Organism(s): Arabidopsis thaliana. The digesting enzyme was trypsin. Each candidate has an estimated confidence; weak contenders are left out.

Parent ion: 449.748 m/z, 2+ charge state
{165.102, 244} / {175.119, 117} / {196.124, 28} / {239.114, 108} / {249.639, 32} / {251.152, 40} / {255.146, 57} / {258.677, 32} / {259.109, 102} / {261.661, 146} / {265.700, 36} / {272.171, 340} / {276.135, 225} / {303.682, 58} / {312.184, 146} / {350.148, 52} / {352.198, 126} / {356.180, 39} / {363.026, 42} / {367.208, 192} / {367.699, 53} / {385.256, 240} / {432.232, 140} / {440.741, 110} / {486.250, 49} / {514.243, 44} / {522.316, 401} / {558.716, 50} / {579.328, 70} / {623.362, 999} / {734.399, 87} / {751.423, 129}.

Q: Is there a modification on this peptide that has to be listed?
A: None to report.

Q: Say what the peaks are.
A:
m/z 175.119: y1 +R
m/z 272.171: y2 +P
m/z 385.256: y3 +L
m/z 522.316: y4 +H
m/z 261.661: y4 2+
m/z 623.362: y5 +T
m/z 312.184: y5 2+
m/z 751.423: y6 +Q
m/z 276.135: b2 +FQ
m/z 514.243: b4 +TH
m/z 255.146: y2-NH3
m/z 734.399: y6-NH3
m/z 367.208: y6-H2O 2+
m/z 367.699: y6-NH3 2+
m/z 259.109: b2-NH3
m/z 486.250: a4
m/z 440.741: p-H2O 2+
m/z 239.114: internal TH
m/z 251.152: internal HL
m/z 352.198: internal THL

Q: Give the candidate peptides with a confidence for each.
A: FQTHLPR (firm)

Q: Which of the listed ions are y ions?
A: y1, y2, y3, y4, y5 and y6.

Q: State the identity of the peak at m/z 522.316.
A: It is y4 at m/z 522.316: the last 4 residues (HLPR), charge 1+.

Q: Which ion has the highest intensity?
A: m/z 623.362 is due to y5, that is, the last 5 residues (THLPR), charge 1+.

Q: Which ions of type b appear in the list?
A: b2 and b4.